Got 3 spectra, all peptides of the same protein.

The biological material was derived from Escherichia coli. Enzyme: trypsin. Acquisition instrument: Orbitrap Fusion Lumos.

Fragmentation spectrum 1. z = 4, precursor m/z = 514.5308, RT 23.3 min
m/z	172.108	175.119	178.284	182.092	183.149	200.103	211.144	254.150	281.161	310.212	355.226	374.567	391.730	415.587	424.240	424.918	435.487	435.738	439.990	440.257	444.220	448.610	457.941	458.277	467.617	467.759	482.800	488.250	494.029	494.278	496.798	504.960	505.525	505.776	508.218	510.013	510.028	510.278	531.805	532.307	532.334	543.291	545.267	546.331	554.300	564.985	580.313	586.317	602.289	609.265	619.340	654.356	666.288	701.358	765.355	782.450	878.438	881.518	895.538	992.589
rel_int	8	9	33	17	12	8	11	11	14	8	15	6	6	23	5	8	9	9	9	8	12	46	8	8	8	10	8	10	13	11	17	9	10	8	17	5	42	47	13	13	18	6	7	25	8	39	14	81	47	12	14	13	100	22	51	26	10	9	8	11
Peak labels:
- 175.119: y_1
- 508.218: y_4
- 609.265: y_5
- 666.288: y_6
- 765.355: y_7
- 878.438: y_8
- 488.250: y_9²⁺
- 586.317: y_16³⁺
- 439.990: y_16⁴⁺
- 619.340: y_17³⁺
- 200.103: b_2
- 444.220: y_4-CH4SO
- 545.267: y_5-CH4SO
- 602.289: y_6-CH4SO
- 701.358: y_7-CH4SO
- 543.291: y_10-H2O²⁺
- 182.092: b_2-H2O
- 281.161: b_3-H2O
- 467.759: b_9-H2O²⁺
- 531.805: b_10-H2O²⁺
- 172.108: a_2
- 510.028: prec-H2O⁴⁺
- 510.278: prec-NH3⁴⁺
- 183.149: internal PL-CO
- 211.144: internal PL
- 310.212: internal PLV
- 654.356: internal PTLRAD
- 532.307: b_10-H2O²⁺ isotope
Proposed peptide: QAVPTLRADKPLVGTGM[+15.9949]ER
Probability: 99%

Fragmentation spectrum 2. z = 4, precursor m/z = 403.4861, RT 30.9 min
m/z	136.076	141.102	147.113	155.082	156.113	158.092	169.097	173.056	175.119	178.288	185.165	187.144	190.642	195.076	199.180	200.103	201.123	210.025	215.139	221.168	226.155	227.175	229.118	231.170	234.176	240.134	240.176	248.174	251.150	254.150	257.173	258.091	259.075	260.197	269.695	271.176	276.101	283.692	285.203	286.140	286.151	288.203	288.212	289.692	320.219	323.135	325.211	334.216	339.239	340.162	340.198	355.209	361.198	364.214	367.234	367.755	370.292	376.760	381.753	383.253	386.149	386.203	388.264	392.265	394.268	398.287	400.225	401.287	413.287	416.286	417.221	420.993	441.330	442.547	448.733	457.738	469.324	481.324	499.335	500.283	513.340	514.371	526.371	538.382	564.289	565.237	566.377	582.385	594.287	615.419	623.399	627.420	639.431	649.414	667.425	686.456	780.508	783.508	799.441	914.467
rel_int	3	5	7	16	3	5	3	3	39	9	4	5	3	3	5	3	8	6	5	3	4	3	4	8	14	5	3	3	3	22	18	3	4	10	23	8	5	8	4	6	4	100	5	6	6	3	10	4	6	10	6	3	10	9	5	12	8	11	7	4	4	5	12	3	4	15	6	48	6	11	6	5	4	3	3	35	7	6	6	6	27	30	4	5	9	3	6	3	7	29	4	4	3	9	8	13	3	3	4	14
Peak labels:
- 147.113: y_1
- 260.197: y_2
- 416.286: y_4
- 513.340: y_5
- 257.173: y_5²⁺
- 285.203: b_2
- 398.287: b_3
- 499.335: b_4
- 799.441: b_7
- 400.225: b_7²⁺
- 914.467: b_8
- 457.738: b_8²⁺
- 190.642: b_3-H2O²⁺
- 481.324: b_4-H2O
- 448.733: b_8-H2O²⁺
- 370.292: a_3
Proposed peptide: RKITQGDDLAPGVLK
Probability: 99%

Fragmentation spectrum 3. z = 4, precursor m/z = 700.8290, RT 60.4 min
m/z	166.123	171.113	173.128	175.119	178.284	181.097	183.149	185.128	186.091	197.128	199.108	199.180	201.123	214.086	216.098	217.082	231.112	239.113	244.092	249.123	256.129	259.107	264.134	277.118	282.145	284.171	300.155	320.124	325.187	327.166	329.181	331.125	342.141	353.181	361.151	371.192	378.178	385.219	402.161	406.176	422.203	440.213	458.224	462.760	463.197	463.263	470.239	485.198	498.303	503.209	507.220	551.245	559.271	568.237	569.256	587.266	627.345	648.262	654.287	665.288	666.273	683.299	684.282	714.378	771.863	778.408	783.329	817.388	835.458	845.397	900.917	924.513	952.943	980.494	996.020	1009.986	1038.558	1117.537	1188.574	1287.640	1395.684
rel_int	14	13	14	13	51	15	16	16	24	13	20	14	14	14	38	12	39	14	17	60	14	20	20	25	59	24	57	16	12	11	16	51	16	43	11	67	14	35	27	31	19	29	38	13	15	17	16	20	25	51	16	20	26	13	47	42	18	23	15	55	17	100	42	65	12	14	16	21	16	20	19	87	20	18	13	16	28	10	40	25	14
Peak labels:
- 284.171: y_2
- 385.219: y_3
- 498.303: y_4
- 627.345: y_5
- 714.378: y_6
- 924.513: y_8
- 462.760: y_8²⁺
- 1038.558: y_9
- 1395.684: y_12
- 771.863: y_13²⁺
- 845.397: y_14²⁺
- 952.943: y_16²⁺
- 277.118: b_2
- 568.237: b_5
- 783.329: b_7
- 900.917: y_15-NH3²⁺
- 259.107: b_2-H2O
- 406.176: b_3-H2O
- 463.197: b_4-H2O
- 249.123: a_2
- 325.187: internal NPL
- 329.181: internal SQL
Proposed peptide: EFFGSSQLSQFM[+15.9949]DQNNPLSEITHK
Probability: 99%

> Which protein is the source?
DNA-directed RNA polymerase subunit beta (rpoB, P0A8V4).

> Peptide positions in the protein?
EFFGSSQLSQFMDQNNPLSEITHK (504-527), QAVPTLRADKPLVGTGMER (688-706), RKITQGDDLAPGVLK (1034-1048).

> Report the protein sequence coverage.
Coverage 4% (58/1342 residues).